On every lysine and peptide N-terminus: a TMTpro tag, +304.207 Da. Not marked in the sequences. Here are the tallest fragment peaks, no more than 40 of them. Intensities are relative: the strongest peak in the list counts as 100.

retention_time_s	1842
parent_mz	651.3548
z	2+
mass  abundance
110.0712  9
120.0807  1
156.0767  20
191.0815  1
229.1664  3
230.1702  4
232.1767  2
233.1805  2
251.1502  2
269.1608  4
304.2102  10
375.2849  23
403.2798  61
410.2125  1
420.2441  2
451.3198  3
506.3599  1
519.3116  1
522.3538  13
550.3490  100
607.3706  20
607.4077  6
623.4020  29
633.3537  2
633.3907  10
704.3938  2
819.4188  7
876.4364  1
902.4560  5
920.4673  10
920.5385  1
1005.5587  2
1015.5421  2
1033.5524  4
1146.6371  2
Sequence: DVNADTILH (prob. 99%)
PTMs: only the fixed ones
Elemental formula: C50[13C]7H93N13[15N]2O19
Monoisotopic mass: 1300.6948 Da
Mass error: +0.2 ppm
Bond coverage: 8 of 8
From protein: Unconventional myosin-VIIb (Myo7b, Q99MZ6)
Species: Mus musculus
Cleavage: one end was not made by the enzyme
Stretches of unproven order: none
Fragment annotation: 156.0767: y1; 269.1608: y2; 420.2441: b1; 519.3116: b2; 633.3537: b3; 704.3938: b4; 819.4188: b5; 920.4673: b6; 1033.5524: b7; 1146.6371: b8; 251.1502: y2-H2O; 902.4560: b6-H2O; 1015.5421: b7-H2O; 1005.5587: a7; 110.0712: Imm-H

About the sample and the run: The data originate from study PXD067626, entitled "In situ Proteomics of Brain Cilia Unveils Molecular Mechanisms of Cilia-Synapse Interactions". The biological material was derived from Mus musculus. Sample details: extract: streptavidin-enriched biotinylated proteins; fraction: fraction 2. Peptides were produced with trypsin as the protease. Fragmentation | HCD.